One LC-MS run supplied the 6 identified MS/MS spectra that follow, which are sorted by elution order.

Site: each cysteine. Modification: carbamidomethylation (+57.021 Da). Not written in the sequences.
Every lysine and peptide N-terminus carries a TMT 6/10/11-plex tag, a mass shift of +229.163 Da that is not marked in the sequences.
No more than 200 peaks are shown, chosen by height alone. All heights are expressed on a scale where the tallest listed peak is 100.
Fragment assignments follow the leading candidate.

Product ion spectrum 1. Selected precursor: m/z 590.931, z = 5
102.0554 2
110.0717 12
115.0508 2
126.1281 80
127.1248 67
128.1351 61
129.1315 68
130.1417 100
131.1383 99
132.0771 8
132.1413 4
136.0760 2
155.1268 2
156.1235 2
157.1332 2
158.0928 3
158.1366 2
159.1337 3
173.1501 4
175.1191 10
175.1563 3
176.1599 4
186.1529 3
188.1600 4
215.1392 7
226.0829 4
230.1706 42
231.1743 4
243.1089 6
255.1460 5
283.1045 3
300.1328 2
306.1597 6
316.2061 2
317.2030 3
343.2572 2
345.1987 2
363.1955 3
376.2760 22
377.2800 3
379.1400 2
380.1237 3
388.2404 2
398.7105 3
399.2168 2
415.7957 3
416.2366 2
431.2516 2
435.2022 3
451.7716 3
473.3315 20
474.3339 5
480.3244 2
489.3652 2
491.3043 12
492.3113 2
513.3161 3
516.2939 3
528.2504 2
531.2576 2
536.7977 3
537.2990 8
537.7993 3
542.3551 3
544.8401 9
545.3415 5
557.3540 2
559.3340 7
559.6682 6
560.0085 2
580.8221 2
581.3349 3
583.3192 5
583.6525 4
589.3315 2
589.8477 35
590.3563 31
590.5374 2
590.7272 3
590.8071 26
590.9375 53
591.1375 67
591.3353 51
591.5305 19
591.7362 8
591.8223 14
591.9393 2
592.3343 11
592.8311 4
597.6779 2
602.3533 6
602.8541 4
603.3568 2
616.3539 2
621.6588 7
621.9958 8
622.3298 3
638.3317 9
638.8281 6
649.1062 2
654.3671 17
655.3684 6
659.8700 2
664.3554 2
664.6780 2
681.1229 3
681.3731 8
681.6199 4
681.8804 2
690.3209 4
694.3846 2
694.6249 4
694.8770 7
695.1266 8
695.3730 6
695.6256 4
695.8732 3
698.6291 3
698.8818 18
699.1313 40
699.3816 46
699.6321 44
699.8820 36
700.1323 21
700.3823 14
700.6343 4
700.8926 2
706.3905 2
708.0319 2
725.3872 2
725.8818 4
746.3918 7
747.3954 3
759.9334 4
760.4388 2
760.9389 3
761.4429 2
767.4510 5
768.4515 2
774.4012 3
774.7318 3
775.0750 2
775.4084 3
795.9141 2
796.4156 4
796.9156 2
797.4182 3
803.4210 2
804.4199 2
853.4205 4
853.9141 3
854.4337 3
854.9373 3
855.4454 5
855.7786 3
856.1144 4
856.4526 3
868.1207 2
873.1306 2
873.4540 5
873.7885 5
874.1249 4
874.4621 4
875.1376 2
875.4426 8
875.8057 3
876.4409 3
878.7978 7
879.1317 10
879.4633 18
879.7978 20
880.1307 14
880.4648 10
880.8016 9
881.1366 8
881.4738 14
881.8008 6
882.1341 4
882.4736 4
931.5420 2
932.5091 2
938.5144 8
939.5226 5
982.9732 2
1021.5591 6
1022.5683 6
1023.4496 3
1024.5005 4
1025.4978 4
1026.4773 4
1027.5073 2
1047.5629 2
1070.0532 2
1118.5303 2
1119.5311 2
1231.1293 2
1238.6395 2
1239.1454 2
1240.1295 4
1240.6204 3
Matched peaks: 376.2760 y1 +K, 473.3315 y2 +P, 415.7957 y3++ +K, 480.3244 y4++ +E, 544.8401 y5++ +E, 602.3533 y6++ +D, 659.8700 y7++ +D, 559.3340 y8+++ +K, 597.6779 y9+++ +D, 416.2366 b2 +GE, 451.7716 b4++ +KE, 516.2939 b5++ +E, 580.8221 b6++ +E, 638.3317 b7++ +D, 583.3192 b9+++ +KD, 621.6588 b10+++ +D, 664.6780 b11+++ +E, 1231.1293 b13-NH3++, 388.2404 a2, 102.0554 E immonium, 230.1706 tag ion, 126.1281 reporter ion, 127.1248 reporter ion, 128.1351 reporter ion, 129.1315 reporter ion, 130.1417 reporter ion, 131.1383 reporter ion, 132.1413 reporter ion 13C, 231.1743 tag ion 13C, 377.2800 y1 13C, 474.3339 y2 13C, 545.3415 y5++ 13C, 559.6682 y8+++ 13C, 583.6525 b9+++ 13C, 602.8541 y6++ 13C, 603.3568 y6++ 13C2, 621.9958 b10+++ 13C, 622.3298 b10+++ 13C2, 638.8281 b7++ 13C
Best hit: GEKEEEDKDDEEKPK
P(correct): 99%
PTMs: only the fixed ones; Elemental formula: C113[13C]20H217N24[15N]5O44; Calculated monoisotopic mass: 2949.6157 Da; Order not fixed by the main ion series: G1-E2, K3-E4

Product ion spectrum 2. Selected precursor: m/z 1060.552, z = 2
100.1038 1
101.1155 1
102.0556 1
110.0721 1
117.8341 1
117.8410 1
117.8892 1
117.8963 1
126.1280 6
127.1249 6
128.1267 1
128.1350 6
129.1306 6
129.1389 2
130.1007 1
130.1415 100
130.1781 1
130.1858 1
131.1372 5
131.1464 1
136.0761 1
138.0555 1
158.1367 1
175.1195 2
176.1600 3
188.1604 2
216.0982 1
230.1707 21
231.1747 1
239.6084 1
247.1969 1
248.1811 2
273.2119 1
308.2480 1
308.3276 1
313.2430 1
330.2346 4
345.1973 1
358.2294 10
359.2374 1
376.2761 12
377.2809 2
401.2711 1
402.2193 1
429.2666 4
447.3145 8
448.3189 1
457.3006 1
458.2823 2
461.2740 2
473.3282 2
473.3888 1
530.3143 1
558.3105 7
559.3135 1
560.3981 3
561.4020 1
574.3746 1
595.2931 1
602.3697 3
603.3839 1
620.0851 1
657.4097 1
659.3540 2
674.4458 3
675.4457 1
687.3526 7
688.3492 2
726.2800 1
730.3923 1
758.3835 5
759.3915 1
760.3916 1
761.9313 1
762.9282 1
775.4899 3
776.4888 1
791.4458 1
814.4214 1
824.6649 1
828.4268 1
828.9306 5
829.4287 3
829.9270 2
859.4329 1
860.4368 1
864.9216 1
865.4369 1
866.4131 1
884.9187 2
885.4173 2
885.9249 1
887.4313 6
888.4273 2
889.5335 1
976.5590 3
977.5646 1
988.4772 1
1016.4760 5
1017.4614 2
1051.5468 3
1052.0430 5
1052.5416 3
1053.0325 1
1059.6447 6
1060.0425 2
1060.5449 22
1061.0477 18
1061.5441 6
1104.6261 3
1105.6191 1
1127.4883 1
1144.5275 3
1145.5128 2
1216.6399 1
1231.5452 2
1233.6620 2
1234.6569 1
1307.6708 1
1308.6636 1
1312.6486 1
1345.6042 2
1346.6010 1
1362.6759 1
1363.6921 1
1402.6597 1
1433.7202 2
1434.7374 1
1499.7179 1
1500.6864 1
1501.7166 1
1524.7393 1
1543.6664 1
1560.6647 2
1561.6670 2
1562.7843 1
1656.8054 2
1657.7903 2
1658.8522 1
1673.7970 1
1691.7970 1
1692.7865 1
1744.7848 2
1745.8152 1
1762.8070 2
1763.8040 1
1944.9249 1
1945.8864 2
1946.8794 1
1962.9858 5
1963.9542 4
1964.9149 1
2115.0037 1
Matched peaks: 376.2761 y1 +K, 447.3145 y2 +A, 560.3981 y3 +L, 674.4458 y4 +N, 775.4899 y5 +T, 889.5335 y6 +N, 976.5590 y7 +S, 1104.6261 y8 +Q, 1233.6620 y9 +E, 1562.7843 y12 +EAE, 358.2294 b1 +Q, 429.2666 b2 +A, 558.3105 b3 +E, 687.3526 b4 +E, 758.3835 b5 +A, 887.4313 b6 +E, 1016.4760 b7 +E, 1144.5275 b8 +Q, 1345.6042 b10 +SN, 1673.7970 b13 +TNL, 657.4097 y4-NH3, 1216.6399 y9-NH3, 1745.8152 y14-NH3, 1543.6664 b12-NH3, 330.2346 a1, 401.2711 a2, 530.3143 a3, 659.3540 a4, 730.3923 a5, 859.4329 a6, 988.4772 a7, 1051.5468 prec-H2O++, 1052.0430 prec-NH3++, 1060.5449 prec++, 216.0982 int QS, 102.0556 E immonium, 230.1707 tag ion, 126.1280 reporter ion, 127.1249 reporter ion, 128.1267 reporter ion, 128.1350 reporter ion, 129.1306 reporter ion, 129.1389 reporter ion, 130.1415 reporter ion, 131.1372 reporter ion, 131.1464 reporter ion, 231.1747 tag ion 13C, 377.2809 y1 13C, 448.3189 y2 13C, 559.3135 b3 13C, 561.4020 y3 13C, 675.4457 y4 13C, 759.3915 b5 13C, 760.3916 b5 13C2, 776.4888 y5 13C, 860.4368 a6 13C, 888.4273 b6 13C, 977.5646 y7 13C, 1052.5416 prec-NH3++ 13C, 1061.0477 prec++ 13C, 1061.5441 prec++ 13C2, 1234.6569 y9 13C, 1346.6010 b10 13C
Best hit: QAEEAEEQSNTNLAK
P(correct): 99%
PTMs: only the fixed ones; Elemental formula: C82[13C]8H148N22[15N]2O34; Calculated monoisotopic mass: 2119.0799 Da; Order not fixed by the main ion series: none

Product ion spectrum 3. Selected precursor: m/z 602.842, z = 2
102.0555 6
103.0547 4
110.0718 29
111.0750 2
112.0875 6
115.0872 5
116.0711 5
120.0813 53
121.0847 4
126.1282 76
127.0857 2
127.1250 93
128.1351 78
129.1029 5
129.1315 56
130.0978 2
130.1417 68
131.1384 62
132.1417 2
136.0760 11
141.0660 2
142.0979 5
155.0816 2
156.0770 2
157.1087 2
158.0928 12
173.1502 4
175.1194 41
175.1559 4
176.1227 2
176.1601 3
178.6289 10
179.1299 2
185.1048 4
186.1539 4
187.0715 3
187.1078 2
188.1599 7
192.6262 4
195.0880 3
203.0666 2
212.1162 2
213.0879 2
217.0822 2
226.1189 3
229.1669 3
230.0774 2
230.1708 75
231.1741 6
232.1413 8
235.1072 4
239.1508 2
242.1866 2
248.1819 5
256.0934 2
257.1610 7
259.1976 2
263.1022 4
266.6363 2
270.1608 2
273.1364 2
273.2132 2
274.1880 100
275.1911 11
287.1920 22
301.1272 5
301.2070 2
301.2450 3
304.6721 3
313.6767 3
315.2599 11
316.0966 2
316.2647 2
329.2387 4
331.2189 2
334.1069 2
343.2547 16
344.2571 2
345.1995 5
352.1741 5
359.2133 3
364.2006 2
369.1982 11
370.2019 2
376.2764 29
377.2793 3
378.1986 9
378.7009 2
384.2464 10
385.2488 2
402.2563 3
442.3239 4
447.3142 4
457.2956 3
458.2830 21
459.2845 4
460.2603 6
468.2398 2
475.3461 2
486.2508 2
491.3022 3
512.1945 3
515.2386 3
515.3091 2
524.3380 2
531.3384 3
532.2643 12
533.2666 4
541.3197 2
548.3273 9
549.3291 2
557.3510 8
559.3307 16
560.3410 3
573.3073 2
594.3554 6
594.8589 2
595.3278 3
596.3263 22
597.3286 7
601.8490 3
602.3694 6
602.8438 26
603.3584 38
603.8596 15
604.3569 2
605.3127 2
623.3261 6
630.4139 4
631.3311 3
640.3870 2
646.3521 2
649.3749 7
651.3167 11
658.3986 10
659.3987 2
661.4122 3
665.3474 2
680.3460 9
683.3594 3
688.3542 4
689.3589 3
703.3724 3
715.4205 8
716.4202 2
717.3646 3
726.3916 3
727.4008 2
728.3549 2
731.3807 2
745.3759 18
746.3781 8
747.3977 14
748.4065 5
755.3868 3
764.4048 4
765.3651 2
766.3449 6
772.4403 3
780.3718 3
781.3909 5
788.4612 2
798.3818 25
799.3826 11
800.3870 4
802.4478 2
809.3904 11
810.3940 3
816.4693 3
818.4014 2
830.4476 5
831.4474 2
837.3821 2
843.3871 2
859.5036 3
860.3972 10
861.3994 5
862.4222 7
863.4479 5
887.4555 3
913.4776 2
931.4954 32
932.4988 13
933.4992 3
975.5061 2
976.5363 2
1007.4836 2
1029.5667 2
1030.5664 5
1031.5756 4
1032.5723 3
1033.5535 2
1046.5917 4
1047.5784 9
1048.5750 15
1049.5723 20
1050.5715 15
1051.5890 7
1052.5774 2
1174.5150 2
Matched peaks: 175.1194 y1 +R, 274.1880 y2 +V, 646.3521 y6, 747.3977 y7 +T, 862.4222 y8 +D, 343.2547 b1 +I, 458.2830 b2 +D, 559.3307 b3 +T, 658.3986 b4 +V, 715.4205 b5 +G, 816.4693 b6 +T, 931.4954 b7 +D, 1030.5664 b8 +V, 157.1087 y1-H2O, 158.0928 y1-NH3, 257.1610 y2-NH3, 541.3197 b3-H2O, 640.3870 b4-H2O, 913.4776 b7-H2O, 315.2599 a1, 531.3384 a3, 602.8438 prec++, 112.0875 R-NH3 immonium, 230.1708 tag ion, 126.1282 reporter ion, 127.1250 reporter ion, 128.1351 reporter ion, 129.1315 reporter ion, 130.1417 reporter ion, 131.1384 reporter ion, 132.1417 reporter ion 13C, 176.1227 y1 13C, 231.1741 tag ion 13C, 275.1911 y2 13C, 316.2647 a1 13C, 344.2571 b1 13C, 459.2845 b2 13C, 659.3987 b4 13C, 716.4202 b5 13C, 748.4065 y7 13C, 932.4988 b7 13C, 933.4992 b7 13C2, 1031.5756 b8 13C, 1032.5723 b8 13C2
Best hit: IDTVGTDVR
P(correct): 99%
PTMs: only the fixed ones; Elemental formula: C48[13C]4H90N13[15N]O18; Calculated monoisotopic mass: 1203.6662 Da; Order not fixed by the main ion series: none
Probably mixed in: GPPDSDFDGGVYHGR [z=3] - 232.1413 y2, 369.1982 y3, 384.2464 b2, 532.2643 y4, 596.3263 b4, 631.3311 y5, 683.3594 b5, 688.3542 y6, 745.3759 y7, 798.3818 b6, 860.3972 y8

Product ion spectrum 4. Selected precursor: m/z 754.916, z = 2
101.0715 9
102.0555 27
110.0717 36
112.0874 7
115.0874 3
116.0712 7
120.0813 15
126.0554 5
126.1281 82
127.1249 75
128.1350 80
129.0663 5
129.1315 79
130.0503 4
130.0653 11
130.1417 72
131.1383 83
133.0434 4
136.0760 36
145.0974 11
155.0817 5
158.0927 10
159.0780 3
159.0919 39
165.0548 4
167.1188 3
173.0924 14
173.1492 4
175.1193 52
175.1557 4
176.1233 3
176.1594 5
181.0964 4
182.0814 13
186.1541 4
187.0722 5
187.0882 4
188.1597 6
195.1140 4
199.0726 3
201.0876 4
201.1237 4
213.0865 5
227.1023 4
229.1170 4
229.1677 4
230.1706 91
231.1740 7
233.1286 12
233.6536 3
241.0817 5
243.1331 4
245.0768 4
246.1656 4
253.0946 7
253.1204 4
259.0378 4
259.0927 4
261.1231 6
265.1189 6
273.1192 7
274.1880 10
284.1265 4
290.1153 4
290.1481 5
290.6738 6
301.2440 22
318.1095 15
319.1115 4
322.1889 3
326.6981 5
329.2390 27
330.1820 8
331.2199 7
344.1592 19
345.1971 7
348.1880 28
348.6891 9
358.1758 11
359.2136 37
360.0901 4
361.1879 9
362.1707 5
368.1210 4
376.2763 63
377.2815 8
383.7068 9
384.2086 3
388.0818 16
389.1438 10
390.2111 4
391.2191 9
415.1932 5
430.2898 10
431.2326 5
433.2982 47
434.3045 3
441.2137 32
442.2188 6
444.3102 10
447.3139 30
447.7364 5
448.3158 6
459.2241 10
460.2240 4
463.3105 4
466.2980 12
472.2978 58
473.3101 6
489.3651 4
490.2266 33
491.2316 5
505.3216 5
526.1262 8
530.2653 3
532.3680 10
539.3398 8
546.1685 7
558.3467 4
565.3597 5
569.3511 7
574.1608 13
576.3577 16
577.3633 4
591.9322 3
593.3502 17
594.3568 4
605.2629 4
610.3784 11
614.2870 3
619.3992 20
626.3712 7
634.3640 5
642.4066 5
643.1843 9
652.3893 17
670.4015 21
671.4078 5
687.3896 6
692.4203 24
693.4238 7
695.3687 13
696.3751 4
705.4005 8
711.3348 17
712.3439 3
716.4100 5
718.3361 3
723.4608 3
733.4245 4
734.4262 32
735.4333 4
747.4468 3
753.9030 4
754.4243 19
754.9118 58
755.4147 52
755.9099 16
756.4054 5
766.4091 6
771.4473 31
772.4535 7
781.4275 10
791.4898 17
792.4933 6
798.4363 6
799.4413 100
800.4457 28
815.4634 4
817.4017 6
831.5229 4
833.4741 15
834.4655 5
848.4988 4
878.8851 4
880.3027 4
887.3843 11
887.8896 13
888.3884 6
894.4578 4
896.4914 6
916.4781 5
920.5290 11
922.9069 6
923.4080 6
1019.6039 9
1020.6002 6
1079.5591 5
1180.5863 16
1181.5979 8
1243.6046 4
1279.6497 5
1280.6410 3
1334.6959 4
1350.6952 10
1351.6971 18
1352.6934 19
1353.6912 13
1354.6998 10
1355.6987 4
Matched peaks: 175.1193 y1 +R, 290.1481 y2 +D, 361.1879 y3 +A, 490.2266 y4 +E, 718.3361 y6 +LD, 817.4017 y7 +V, 916.4781 y8 +V, 1180.5863 y10 +TY, 329.2390 b1 +V, 430.2898 b2 +T, 593.3502 b3 +Y, 692.4203 b4 +V, 791.4898 b5 +V, 1019.6039 b7 +LD, 1334.6959 b10 +EAD, 158.0927 y1-NH3, 273.1192 y2-NH3, 344.1592 y3-NH3, 301.2440 a1, 565.3597 a3, 754.9118 prec++, 102.0555 E immonium, 112.0874 R-NH3 immonium, 136.0760 Y immonium, 230.1706 tag ion, 126.1281 reporter ion, 127.1249 reporter ion, 128.1350 reporter ion, 129.1315 reporter ion, 130.1417 reporter ion, 131.1383 reporter ion, 176.1233 y1 13C, 231.1740 tag ion 13C, 491.2316 y4 13C, 594.3568 b3 13C, 693.4238 b4 13C, 755.4147 prec++ 13C, 755.9099 prec++ 13C2, 756.4054 prec++ 13C3, 792.4933 b5 13C, 1020.6002 b7 13C, 1181.5979 y10 13C
Best hit: VTYVVLDEADR
P(correct): 99%
PTMs: only the fixed ones; Elemental formula: C64[13C]4H110N15[15N]O22; Calculated monoisotopic mass: 1507.8085 Da; Order not fixed by the main ion series: L6-D7

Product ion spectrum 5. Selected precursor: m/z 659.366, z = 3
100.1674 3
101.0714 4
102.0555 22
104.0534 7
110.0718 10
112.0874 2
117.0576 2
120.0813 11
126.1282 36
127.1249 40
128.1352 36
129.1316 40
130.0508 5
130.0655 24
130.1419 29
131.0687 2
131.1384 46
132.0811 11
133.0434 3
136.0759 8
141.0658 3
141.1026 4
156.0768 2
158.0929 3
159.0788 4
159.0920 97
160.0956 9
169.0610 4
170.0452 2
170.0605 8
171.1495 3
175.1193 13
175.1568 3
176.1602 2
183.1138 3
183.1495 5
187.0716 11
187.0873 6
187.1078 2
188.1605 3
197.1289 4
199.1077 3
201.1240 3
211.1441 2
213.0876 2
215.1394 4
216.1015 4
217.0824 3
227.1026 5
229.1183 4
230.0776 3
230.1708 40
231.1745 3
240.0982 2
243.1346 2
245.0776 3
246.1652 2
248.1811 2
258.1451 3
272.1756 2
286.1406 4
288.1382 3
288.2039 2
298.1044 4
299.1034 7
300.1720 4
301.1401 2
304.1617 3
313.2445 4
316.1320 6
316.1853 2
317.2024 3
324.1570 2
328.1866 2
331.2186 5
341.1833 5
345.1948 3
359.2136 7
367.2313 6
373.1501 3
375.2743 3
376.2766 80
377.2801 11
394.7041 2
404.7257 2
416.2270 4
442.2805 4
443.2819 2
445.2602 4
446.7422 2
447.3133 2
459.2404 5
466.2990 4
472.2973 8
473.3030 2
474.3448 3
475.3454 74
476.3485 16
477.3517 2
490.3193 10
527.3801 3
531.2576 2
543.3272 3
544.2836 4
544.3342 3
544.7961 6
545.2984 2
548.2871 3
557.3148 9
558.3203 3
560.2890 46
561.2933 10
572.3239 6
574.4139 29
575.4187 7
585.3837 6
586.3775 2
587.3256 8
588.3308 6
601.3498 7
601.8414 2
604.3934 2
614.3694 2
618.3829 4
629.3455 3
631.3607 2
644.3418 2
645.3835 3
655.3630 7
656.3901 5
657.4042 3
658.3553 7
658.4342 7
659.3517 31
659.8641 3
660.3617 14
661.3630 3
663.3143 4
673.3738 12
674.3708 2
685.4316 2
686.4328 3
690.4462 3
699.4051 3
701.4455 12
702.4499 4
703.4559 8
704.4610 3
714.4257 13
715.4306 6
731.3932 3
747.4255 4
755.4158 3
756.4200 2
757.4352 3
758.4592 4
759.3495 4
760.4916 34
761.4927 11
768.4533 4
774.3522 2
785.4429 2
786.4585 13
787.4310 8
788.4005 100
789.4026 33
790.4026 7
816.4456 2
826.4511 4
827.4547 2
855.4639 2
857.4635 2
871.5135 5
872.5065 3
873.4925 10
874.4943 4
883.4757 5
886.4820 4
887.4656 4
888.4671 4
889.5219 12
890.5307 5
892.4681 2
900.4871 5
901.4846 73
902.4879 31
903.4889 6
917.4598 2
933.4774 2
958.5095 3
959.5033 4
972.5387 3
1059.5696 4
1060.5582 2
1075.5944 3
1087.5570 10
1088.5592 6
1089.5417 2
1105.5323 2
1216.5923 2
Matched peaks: 376.2766 y1 +K, 475.3454 y2 +V, 574.4139 y3 +V, 703.4559 y4 +E, 889.5219 y6 +EG, 1075.5944 y7 +W, 317.2024 b1 +S, 445.2602 b2 +Q, 560.2890 b3 +D, 788.4005 b5 +VE, 901.4846 b6 +L, 1087.5570 b7 +W, 686.4328 y4-NH3, 871.5135 y6-H2O, 883.4757 b6-H2O, 873.4925 a6, 1059.5696 a7, 169.0610 int EG-H2O, 187.0716 int EG, 201.1240 int VE-CO, 215.1394 int EL-CO, 229.1183 int VE, 243.1346 int EL, 272.1756 int LW-CO, 286.1406 int GEV, 300.1720 int LW, 316.1320 int WE, 328.1866 int EVV, 373.1501 int WEG, 101.0714 Q immonium, 102.0555 E immonium, 159.0920 W immonium, 230.1708 tag ion, 126.1282 reporter ion, 127.1249 reporter ion, 128.1352 reporter ion, 129.1316 reporter ion, 130.1419 reporter ion, 131.1384 reporter ion, 160.0956 W immonium 13C, 231.1745 tag ion 13C, 377.2801 y1 13C, 476.3485 y2 13C, 477.3517 y2 13C2, 561.2933 b3 13C, 575.4187 y3 13C, 704.4610 y4 13C, 789.4026 b5 13C, 790.4026 b5 13C2, 874.4943 a6 13C, 890.5307 y6 13C, 902.4879 b6 13C, 903.4889 b6 13C2, 1088.5592 b7 13C
Best hit: SQDVELWEGEVVK
P(correct): 99%
PTMs: only the fixed ones; Elemental formula: C83[13C]8H144N18[15N]2O28; Calculated monoisotopic mass: 1975.0668 Da; Order not fixed by the main ion series: V4-E5, E8-G9

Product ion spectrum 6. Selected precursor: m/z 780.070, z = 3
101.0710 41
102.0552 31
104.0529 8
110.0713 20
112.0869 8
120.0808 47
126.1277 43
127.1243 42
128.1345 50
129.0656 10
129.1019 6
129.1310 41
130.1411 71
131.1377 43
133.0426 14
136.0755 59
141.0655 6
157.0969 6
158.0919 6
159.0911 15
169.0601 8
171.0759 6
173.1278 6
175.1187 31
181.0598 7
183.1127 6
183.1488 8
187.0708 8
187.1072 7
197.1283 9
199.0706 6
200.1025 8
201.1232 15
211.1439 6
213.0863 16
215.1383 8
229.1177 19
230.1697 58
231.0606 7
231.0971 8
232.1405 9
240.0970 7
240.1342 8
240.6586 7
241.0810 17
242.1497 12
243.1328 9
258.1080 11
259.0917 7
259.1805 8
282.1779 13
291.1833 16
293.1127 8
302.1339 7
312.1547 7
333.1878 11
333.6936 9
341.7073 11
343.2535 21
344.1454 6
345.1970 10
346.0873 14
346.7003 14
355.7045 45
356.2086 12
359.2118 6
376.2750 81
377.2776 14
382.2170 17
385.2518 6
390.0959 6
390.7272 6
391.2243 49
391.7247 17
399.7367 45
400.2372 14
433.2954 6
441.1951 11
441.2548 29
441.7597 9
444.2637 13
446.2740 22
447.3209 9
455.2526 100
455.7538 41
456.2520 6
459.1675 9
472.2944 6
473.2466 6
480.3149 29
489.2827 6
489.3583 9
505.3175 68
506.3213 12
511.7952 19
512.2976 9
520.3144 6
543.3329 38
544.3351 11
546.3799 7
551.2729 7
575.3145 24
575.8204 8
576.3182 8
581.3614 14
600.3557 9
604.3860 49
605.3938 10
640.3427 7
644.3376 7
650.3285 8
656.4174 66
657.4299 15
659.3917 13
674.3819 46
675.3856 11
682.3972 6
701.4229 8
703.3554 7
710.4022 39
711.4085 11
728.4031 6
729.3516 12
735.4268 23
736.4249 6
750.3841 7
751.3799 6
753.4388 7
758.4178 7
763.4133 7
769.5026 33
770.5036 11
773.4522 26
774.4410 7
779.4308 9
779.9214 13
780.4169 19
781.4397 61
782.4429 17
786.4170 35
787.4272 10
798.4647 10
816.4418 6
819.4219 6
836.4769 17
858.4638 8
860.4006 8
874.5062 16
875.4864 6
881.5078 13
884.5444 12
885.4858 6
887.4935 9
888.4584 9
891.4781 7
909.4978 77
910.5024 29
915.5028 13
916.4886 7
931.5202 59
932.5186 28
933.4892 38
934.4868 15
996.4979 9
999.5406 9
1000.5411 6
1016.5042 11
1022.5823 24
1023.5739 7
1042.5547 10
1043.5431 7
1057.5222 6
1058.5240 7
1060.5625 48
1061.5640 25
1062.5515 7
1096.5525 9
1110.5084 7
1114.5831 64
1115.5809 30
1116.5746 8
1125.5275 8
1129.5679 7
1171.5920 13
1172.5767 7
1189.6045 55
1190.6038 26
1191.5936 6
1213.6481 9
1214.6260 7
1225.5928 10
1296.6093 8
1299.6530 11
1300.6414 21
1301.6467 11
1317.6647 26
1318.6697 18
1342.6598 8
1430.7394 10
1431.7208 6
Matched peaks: 376.2750 y1 +K, 505.3175 y2 +E, 604.3860 y3 +V, 735.4268 y4 +M, 836.4769 y5 +T, 996.4979 y6 +C, 345.1970 b1 +D, 444.2637 b2 +V, 543.3329 b3 +V, 656.4174 b4 +L, 769.5026 b5 +I, 1114.5831 b8 +DDD, 1213.6481 b9 +V, 359.2118 y4-H2O++, 344.1454 int IDD, 346.0873 int DDD, 102.0552 E immonium, 104.0529 M immonium, 133.0426 C(cam) immonium, 230.1697 tag ion, 126.1277 reporter ion, 127.1243 reporter ion, 128.1345 reporter ion, 129.1310 reporter ion, 130.1411 reporter ion, 131.1377 reporter ion, 377.2776 y1 13C, 506.3213 y2 13C, 544.3351 b3 13C, 605.3938 y3 13C, 736.4249 y4 13C, 770.5036 b5 13C, 1115.5809 b8 13C, 1116.5746 b8 13C2
Best hit: DVVLIDDDVECTMVEK
P(correct): 99%
PTMs: only the fixed ones; Elemental formula: C94[13C]8H170N20[15N]2O35S2; Calculated monoisotopic mass: 2337.1849 Da; Order not fixed by the main ion series: none
Probably mixed in: LHTEAQIQEEGTVVELTGR [z=3] - 175.1187 y1, 232.1405 y2, 333.1878 y3, 446.2740 y4, 480.3149 b2, 575.3145 y5, 581.3614 b3, 674.3819 y6, 710.4022 b4, 773.4522 y7, 781.4397 b5, 909.4978 b6, 931.5202 y9, 1022.5823 b7, 1060.5625 y10, 1189.6045 y11, 1317.6647 y12, 1430.7394 y13

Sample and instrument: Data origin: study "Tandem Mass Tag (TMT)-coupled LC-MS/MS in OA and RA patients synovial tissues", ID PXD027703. Sample from Homo sapiens. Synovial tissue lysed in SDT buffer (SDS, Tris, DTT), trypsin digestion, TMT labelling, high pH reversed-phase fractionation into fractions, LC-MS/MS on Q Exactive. The sample: run type: fraction series; material: synovial tissue; mixed groups: rheumatoid arthritis pools and osteoarthritis pools; extract: high pH reversed-phase peptide fraction. Protein digestion was performed with trypsin. Instrument and fragmentation method: Q Exactive, HCD.